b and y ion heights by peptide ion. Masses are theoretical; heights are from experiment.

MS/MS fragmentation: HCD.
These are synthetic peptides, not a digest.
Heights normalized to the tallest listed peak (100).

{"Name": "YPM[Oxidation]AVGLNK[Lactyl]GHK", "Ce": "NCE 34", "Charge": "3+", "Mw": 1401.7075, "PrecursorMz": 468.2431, "ms2": [[147.113,59,"y1"],[261.123,12,"b2"],[271.158,6,"y4²⁺"],[284.172,31,"y2"],[328.180,17,"y5²⁺"],[341.193,69,"y3"],[384.722,8,"y6²⁺"],[408.159,8,"b3"],[413.233,20,"y7²⁺"],[462.767,12,"y8²⁺"],[479.196,24,"b4"],[498.285,16,"y9²⁺"],[541.309,42,"y4"],[560.279,8,"b10²⁺"],[571.803,15,"y10²⁺"],[578.264,9,"b5"],[620.329,25,"y11²⁺"],[635.286,26,"b6"],[655.352,83,"y5"],[768.436,12,"y6"],[825.458,100,"y7"],[924.526,32,"y8"],[995.563,31,"y9"]]}

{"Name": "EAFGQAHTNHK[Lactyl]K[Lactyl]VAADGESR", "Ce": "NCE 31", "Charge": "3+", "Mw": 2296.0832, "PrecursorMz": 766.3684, "ms2": [[175.119,48,"y1"],[201.087,59,"b2"],[262.151,47,"y2"],[348.155,27,"b3"],[405.177,4,"b4"],[448.215,86,"y4"],[563.242,2,"y5"],[602.812,41,"y10²⁺"],[634.279,58,"y6"],[647.302,69,"b11²⁺"],[671.341,41,"y11²⁺"],[705.316,90,"y7"],[728.363,24,"y12²⁺"],[741.331,10,"b7"],[747.360,33,"b12²⁺"],[778.887,11,"y13²⁺"],[804.385,47,"y8"],[847.416,67,"y14²⁺"],[882.935,42,"y15²⁺"],[946.964,14,"y16²⁺"],[956.422,14,"b9"],[975.475,31,"y17²⁺"],[1004.501,100,"y9"],[1049.009,57,"y18²⁺"],[1093.481,16,"b10"],[1204.617,28,"y10"],[1293.597,37,"b11"],[1341.676,13,"y11"]]}

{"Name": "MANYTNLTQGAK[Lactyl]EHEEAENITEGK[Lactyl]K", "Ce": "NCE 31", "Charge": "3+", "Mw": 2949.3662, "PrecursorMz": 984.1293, "ms2": [[147.113,29,"y1"],[203.085,45,"b2"],[317.128,100,"b3"],[347.229,20,"y2"],[404.250,31,"y3"],[480.191,22,"b4"],[533.293,3,"y4"],[634.341,55,"y5"],[683.327,13,"b12²⁺"],[695.282,6,"b6"],[728.849,10,"y12²⁺"],[808.366,3,"b7"],[861.468,41,"y7"],[880.899,13,"b15²⁺"],[893.429,30,"y14²⁺"],[957.458,6,"y16²⁺"],[1021.487,9,"y17²⁺"],[1072.011,66,"y18²⁺"],[1128.553,26,"y19²⁺"],[1159.024,14,"b20²⁺"],[1165.531,8,"b11"],[1185.575,17,"y20²⁺"],[1190.590,13,"y10"],[1236.098,30,"y21²⁺"],[1319.633,36,"y11"],[1374.652,8,"y23²⁺"],[1456.691,16,"y12"],[1585.734,2,"y13"]]}

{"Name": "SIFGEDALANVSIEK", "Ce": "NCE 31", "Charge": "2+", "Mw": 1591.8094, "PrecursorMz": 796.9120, "ms2": [[147.113,34,"y1"],[201.123,100,"b2"],[276.155,27,"y2"],[348.192,15,"b3"],[389.239,13,"y3"],[437.256,2,"y8²⁺"],[476.271,32,"y4"],[534.256,1,"b5"],[575.340,18,"y5"],[649.283,2,"b6"],[689.383,33,"y6"],[720.320,2,"b7"],[753.396,7,"y14²⁺"],[760.420,49,"y7"],[833.404,1,"b8"],[873.504,33,"y8"],[944.541,39,"y9"],[1059.568,34,"y10"],[1188.611,9,"y11"],[1245.632,32,"y12"],[1392.701,16,"y13"]]}

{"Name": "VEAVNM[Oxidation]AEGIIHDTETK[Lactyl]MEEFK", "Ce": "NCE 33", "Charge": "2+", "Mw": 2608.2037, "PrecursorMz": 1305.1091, "ms2": [[147.113,16,"y1"],[229.118,61,"b2"],[294.181,34,"y2"],[300.155,100,"b3"],[423.224,24,"y3"],[683.307,26,"y5"],[883.423,29,"y6"],[1329.588,37,"y10"],[1466.647,47,"y11"],[1579.731,36,"y12"],[1749.836,37,"y14"]]}

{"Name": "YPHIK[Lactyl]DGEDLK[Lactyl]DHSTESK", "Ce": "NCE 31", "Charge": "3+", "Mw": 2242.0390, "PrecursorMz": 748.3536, "ms2": [[147.113,45,"y1"],[234.145,100,"y2"],[261.123,10,"b2"],[344.667,6,"y6²⁺"],[398.182,31,"b3"],[402.180,13,"y7²⁺"],[413.708,2,"b6²⁺"],[502.238,23,"y8²⁺"],[506.740,3,"b8²⁺"],[511.266,11,"b4"],[551.267,21,"y5"],[558.780,33,"y9²⁺"],[564.254,14,"b9²⁺"],[616.294,7,"y10²⁺"],[688.326,15,"y6"],[709.326,28,"y12²⁺"],[711.382,6,"b5"],[766.839,5,"y13²⁺"],[803.353,29,"y7"],[826.409,5,"b6"],[846.897,8,"b13²⁺"],[866.897,17,"y14²⁺"],[883.431,8,"b7"],[923.439,33,"y15²⁺"],[991.969,19,"y16²⁺"],[1003.469,14,"y8"],[1005.458,2,"b16²⁺"],[1012.473,3,"b8"],[1040.495,10,"y17²⁺"],[1048.974,13,"b17²⁺"],[1127.500,12,"b9"],[1240.584,4,"b10"],[1555.728,2,"b12"]]}

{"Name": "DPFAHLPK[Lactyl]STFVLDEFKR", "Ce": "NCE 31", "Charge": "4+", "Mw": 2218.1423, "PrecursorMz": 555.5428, "ms2": [[175.119,45,"y1"],[213.087,13,"b2"],[225.645,3,"y3²⁺"],[303.214,11,"y2"],[341.171,6,"b6²⁺"],[347.680,19,"y5²⁺"],[360.155,11,"b3"],[404.222,41,"y6²⁺"],[431.193,9,"b4"],[450.282,15,"y3"],[453.756,32,"y7²⁺"],[489.756,11,"b8²⁺"],[513.612,23,"y12³⁺"],[527.290,21,"y8²⁺"],[551.307,4,"y13³⁺"],[568.251,57,"b5"],[577.814,6,"y9²⁺"],[579.325,21,"y4"],[583.796,4,"b10²⁺"],[620.672,1,"y15³⁺"],[621.330,10,"y10²⁺"],[669.695,5,"y16³⁺"],[681.336,62,"b6"],[682.351,22,"b17³⁺"],[694.352,100,"y5"],[706.864,7,"b12²⁺"],[721.388,6,"y11²⁺"],[769.914,37,"y12²⁺"],[778.388,5,"b7"],[807.436,81,"y6"],[826.456,21,"y13²⁺"],[885.441,15,"b15²⁺"],[894.986,5,"y14²⁺"],[906.504,19,"y7"],[978.504,2,"b8"],[1053.573,10,"y8"],[1065.536,2,"b9"],[1154.620,8,"y9"],[1166.584,1,"b10"],[1241.652,11,"y10"],[1313.652,1,"b11"]]}

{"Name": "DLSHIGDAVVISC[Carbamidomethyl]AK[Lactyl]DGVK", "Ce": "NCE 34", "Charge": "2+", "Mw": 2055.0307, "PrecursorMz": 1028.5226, "ms2": [[147.113,84,"y1"],[303.203,33,"y3"],[316.150,13,"b3"],[418.230,14,"y4"],[453.209,100,"b4"],[504.261,26,"b10²⁺"],[566.293,31,"b5"],[618.346,17,"y5"],[689.383,11,"y6"],[738.342,40,"b7"],[809.379,15,"b8"],[908.447,33,"b9"],[1120.600,12,"b11"],[1367.662,14,"b13"]]}

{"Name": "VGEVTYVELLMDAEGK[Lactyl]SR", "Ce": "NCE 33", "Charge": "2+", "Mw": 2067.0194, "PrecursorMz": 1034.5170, "ms2": [[157.097,18,"b2"],[175.119,21,"y1"],[262.151,17,"y2"],[286.140,73,"b3"],[385.208,13,"b4"],[462.267,7,"y3"],[486.256,7,"b5"],[519.289,48,"y4"],[648.331,15,"y5"],[649.319,21,"b6"],[719.368,85,"y6"],[748.388,4,"b7"],[834.395,49,"y7"],[877.430,7,"b8"],[965.436,95,"y8"],[990.514,5,"b9"],[1078.520,84,"y9"],[1191.604,56,"y10"],[1320.646,100,"y11"],[1419.715,70,"y12"],[1420.703,51,"b13"],[1582.778,43,"y13"],[1683.826,40,"y14"],[1782.894,5,"y15"]]}